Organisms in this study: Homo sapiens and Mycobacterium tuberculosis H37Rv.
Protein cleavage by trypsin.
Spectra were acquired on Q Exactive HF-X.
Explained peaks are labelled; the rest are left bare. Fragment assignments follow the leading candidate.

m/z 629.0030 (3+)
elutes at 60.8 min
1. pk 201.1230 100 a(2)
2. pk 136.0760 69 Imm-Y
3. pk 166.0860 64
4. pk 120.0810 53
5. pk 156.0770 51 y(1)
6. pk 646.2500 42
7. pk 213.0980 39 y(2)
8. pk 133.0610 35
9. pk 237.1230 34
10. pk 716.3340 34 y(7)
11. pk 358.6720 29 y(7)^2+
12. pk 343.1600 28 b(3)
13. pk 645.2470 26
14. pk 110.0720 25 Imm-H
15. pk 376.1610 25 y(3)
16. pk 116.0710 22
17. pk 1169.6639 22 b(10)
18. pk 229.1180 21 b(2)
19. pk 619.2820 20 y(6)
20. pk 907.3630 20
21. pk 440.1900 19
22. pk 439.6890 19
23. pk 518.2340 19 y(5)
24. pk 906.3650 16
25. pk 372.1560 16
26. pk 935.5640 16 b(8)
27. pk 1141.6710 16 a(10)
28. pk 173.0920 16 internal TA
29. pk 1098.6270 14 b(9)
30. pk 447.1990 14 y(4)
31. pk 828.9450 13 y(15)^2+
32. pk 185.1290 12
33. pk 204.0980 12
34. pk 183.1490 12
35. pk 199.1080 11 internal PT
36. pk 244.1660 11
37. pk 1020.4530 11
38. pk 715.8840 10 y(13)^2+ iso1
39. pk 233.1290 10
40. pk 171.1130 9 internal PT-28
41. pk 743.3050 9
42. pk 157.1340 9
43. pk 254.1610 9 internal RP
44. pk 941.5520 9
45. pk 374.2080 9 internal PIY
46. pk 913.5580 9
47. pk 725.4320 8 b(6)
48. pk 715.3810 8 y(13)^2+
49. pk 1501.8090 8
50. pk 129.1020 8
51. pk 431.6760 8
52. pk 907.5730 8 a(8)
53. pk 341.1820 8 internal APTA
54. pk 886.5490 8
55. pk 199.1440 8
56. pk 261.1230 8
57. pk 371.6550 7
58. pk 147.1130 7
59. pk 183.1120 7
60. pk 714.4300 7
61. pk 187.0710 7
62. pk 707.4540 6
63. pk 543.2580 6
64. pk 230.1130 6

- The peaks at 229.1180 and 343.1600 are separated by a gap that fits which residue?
  Observed difference: 114.0420. Matching residue: asparagine (N). Residue mass: 114.0429.

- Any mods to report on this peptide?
  None.

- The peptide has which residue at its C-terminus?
  H = histidine.

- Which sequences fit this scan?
  DLNLLRPIYAPTAAYGH - firm

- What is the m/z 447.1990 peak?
  m/z 447.1990 = y(4); the last 4 residues (AYGH), charge 1+.

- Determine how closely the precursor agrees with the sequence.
  The error is -1.2 ppm, given a calculated m/z of 629.0037.